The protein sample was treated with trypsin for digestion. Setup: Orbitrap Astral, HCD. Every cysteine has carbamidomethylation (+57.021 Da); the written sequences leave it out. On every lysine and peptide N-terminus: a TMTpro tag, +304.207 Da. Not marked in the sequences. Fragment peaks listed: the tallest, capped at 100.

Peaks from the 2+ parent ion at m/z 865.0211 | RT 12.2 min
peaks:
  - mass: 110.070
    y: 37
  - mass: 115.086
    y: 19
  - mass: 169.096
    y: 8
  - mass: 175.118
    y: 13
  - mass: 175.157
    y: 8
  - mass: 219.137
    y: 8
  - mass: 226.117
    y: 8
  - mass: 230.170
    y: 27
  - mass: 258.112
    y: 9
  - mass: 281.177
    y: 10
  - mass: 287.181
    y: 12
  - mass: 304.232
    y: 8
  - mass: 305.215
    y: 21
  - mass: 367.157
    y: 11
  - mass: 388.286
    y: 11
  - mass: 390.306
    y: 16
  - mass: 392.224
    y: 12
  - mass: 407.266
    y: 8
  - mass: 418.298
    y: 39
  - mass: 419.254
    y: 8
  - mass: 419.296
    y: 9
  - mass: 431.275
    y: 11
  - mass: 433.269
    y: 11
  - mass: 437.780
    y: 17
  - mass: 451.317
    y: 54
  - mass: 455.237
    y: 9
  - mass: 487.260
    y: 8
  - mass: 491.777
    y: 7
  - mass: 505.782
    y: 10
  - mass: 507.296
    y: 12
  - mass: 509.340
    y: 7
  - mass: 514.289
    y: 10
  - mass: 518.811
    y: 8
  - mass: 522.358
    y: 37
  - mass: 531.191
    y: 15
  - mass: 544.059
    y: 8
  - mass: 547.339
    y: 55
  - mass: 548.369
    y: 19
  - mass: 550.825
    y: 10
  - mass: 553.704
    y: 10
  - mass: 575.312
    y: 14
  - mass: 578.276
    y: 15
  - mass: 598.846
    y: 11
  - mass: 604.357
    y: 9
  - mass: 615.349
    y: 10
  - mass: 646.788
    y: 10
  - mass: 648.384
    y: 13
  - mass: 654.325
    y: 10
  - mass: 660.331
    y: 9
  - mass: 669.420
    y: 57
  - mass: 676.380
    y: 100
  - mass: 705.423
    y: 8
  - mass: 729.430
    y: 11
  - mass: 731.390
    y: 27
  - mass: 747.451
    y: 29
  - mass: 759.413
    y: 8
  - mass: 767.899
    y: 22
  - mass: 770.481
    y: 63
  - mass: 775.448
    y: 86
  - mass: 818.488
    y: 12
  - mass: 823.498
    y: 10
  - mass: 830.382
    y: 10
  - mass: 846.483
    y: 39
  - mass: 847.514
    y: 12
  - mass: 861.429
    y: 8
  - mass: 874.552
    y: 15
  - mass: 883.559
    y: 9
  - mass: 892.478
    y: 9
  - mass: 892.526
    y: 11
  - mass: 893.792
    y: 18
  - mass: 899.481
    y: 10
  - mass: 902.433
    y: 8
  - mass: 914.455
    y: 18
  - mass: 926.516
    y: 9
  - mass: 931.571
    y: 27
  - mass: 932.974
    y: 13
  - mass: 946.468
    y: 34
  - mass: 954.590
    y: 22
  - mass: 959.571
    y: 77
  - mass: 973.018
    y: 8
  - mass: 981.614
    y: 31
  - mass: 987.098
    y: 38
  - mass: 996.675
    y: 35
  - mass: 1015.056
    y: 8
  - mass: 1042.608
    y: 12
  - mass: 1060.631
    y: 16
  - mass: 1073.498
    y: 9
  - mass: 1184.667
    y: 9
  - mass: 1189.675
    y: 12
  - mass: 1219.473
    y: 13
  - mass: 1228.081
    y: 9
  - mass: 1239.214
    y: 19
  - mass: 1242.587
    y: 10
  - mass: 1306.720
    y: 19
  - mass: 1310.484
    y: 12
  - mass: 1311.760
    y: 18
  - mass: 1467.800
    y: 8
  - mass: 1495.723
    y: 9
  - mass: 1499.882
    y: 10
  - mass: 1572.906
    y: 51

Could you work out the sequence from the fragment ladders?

Precursor m/z 865.0211 at 2+ works out to 1728.028 Da neutral mass.

Beginning at water plus a proton (19.018), read the y ions from the C-terminus:
y1 451.317: +432.299 = K(+304.21)
y2 522.358: +71.041 = A
y3 669.420: +147.062 = F
y4 770.481: +101.061 = T
y5 883.559: +113.078 = L/I
y6 954.590: +71.031 = A
y ion 1311.760: +357.170 = a stretch of undetermined residues
Subtract the last y ion from the whole peptide (MH+): 417.27 = L/I with the terminal +304.21

For the b series, read from the N-terminus and start from a proton (1.007):
b1 418.298: +417.291 = L/I with the terminal +304.21
b2 547.339: +129.041 = E
b3 676.380: +129.041 = E
b4 775.448: +99.068 = V
b5 846.483: +71.035 = A
b6 959.571: +113.088 = L/I
b7 1060.631: +101.060 = T
What remains between the final b ion and the whole peptide (MH+, less water)? 650.39 = a stretch of undetermined residues

The matched sequence, LEEVAITFAK, has a theoretical mass of 1728.032 Da. The ladders do not distinguish L from I.

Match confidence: 99%
Marked peaks:
305.22,cleaved tag
390.31,a1+
418.30,b1+
433.27,y5-H2O++
451.32,y1+
522.36,y2+
547.34,b2+
648.38,a3+
669.42,y3+
676.38,b3+
747.45,a4+
770.48,y4+
775.45,b4+
818.49,a5+
846.48,b5+
883.56,y5+
931.57,a6+
954.59,y6+
959.57,b6+
1042.61,b7-H2O+
1060.63,b7+
1189.68,b8-H2O+
1311.76,y9+